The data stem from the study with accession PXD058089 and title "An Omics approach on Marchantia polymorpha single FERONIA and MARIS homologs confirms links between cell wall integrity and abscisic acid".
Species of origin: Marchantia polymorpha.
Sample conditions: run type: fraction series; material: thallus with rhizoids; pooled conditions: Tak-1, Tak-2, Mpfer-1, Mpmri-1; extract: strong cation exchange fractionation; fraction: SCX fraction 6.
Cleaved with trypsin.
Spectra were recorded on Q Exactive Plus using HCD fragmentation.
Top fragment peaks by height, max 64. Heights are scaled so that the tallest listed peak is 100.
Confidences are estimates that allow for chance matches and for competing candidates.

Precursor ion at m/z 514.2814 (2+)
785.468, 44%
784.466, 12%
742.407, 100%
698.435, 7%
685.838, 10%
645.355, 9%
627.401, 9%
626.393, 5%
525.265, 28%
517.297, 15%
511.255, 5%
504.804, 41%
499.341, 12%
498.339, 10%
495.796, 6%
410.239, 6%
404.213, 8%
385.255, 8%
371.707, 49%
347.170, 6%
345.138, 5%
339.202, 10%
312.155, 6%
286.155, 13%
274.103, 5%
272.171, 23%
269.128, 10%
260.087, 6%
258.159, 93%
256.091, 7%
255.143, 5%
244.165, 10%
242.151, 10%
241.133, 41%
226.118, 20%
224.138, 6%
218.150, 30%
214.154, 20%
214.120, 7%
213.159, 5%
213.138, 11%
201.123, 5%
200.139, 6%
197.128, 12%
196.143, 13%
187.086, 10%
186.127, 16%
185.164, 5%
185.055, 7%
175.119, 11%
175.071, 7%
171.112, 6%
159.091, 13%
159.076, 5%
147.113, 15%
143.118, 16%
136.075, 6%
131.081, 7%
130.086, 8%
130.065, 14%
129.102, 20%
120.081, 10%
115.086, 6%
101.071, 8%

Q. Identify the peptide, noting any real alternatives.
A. WVPQLADAK
Match confidence: 99%
Not ruled out: none close

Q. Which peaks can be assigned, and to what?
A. 101.071 = Q immonium; 129.102 = y1-18; 130.086 = y1-17; 147.113 = y1; 159.091 = W immonium; 200.139 = y2-18; 201.123 = y2-17; 218.150 = y2; 258.159 = a2; 286.155 = b2; 339.202 = internal PQL; 371.707 = y7^2; 404.213 = y4; 410.239 = internal PQLA; 517.297 = y5; 525.265 = internal PQLAD; 645.355 = y6; 742.407 = y7
Looks chimeric with: QLSAQLIPR, charge 2, m/z 513.31; its peaks: 175.119 = y1; 242.151 = b2; 272.171 = y2; 385.255 = y3; 498.339 = y4; 626.393 = y5; 784.466 = y7